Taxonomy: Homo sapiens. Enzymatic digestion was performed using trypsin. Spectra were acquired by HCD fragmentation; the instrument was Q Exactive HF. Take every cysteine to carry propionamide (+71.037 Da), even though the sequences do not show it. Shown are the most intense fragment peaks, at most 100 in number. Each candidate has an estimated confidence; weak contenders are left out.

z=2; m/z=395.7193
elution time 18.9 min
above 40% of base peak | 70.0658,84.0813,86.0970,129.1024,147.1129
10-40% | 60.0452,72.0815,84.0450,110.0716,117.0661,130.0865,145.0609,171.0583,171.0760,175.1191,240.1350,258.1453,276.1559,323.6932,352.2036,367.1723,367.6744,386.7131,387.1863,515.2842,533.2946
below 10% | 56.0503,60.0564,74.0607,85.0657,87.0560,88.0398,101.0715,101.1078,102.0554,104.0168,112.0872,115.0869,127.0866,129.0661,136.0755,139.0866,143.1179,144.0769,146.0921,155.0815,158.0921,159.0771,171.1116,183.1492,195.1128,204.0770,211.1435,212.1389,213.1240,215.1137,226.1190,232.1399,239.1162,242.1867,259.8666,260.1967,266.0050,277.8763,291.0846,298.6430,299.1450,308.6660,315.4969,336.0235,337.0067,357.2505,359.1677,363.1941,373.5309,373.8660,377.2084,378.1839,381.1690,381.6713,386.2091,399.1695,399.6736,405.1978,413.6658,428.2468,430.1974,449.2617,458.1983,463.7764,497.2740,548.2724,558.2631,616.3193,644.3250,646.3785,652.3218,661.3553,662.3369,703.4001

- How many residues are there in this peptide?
  Length: 7 residues.

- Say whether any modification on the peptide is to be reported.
  No, none to report.

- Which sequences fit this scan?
  SGIKEEK (confident, 99%)

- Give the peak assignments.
  147.1129 = y1, 276.1559 = y2, 405.1978 = y3, 533.2946 = y4, 646.3785 = y5, 323.6932 = y5++, 703.4001 = y6, 352.2036 = y6++, 145.0609 = b2, 258.1453 = b3, 515.2842 = b5, 644.3250 = b6, 129.1024 = y1-H2O, 130.0865 = y1-NH3, 387.1863 = y3-H2O, 240.1350 = b3-H2O, 497.2740 = b5-H2O, 60.0452 = a1, 117.0661 = a2, 386.7131 = p-H2O++, 84.0450 = immonium E-H2O, 84.0813 = immonium K-NH3, 86.0970 = immonium L/I, 101.1078 = immonium K, 102.0554 = immonium E

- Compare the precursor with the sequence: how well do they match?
  Theoretical m/z = 395.7189, thus error = +1.0 ppm.

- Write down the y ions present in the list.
  y1, y2, y3, y4, y5 and y6.

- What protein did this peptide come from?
  Nuclear speckle splicing regulatory protein 1 (NSRP1, Q9H0G5), residues 207 to 213.

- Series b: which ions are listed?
  b2, b3, b5 and b6.